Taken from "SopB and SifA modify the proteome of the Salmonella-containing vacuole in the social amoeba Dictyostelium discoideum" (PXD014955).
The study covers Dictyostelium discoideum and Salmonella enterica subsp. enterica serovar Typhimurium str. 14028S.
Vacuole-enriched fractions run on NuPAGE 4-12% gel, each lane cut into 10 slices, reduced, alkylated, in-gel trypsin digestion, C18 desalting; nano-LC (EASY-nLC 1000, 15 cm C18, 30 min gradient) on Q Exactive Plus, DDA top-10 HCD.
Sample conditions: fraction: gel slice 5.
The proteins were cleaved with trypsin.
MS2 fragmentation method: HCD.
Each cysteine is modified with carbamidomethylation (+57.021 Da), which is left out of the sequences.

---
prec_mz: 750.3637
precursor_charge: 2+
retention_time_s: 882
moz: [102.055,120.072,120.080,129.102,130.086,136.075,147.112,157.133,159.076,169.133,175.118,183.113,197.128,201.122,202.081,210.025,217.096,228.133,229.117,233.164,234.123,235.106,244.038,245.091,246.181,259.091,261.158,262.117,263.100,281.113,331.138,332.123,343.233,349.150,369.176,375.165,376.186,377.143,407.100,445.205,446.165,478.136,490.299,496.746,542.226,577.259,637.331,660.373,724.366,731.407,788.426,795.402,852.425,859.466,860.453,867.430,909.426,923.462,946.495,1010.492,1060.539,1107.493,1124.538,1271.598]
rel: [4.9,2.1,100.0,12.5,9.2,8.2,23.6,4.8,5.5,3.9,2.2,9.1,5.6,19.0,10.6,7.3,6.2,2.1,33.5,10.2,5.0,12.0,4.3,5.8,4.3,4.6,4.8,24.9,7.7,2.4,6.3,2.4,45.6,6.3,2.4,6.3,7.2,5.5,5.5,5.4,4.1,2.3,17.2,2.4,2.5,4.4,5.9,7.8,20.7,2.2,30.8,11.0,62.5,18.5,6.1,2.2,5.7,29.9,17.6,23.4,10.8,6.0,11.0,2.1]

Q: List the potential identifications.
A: LDFNSAGASM[Oxidation]FPVK
Confidence: firm

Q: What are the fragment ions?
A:
mz,ion
147.11,y1
246.18,y2
343.23,y3
490.30,y4
637.33,y5
724.37,y6
795.40,y7
852.43,y8
923.46,y9
1010.49,y10
1124.54,y11
1271.60,y12
229.12,b2
376.19,b3
577.26,b5
129.10,y1-H2O
130.09,y1-NH3
660.37,y6-CH4SO
731.41,y7-CH4SO
788.43,y8-CH4SO
859.47,y9-CH4SO
946.50,y10-CH4SO
496.75,y10-H2O++
1060.54,y11-CH4SO
201.12,a2
159.08,int(SA)
169.13,int(PV-CO)
197.13,int(PV)
202.08,int(NS)
234.12,int(FN-CO)
235.11,int(DF-CO)
262.12,int(FN)
263.10,int(DF)
331.14,int(FNS-H2O)
349.15,int(FNS)
377.14,int(DFN)
120.08,imm(F)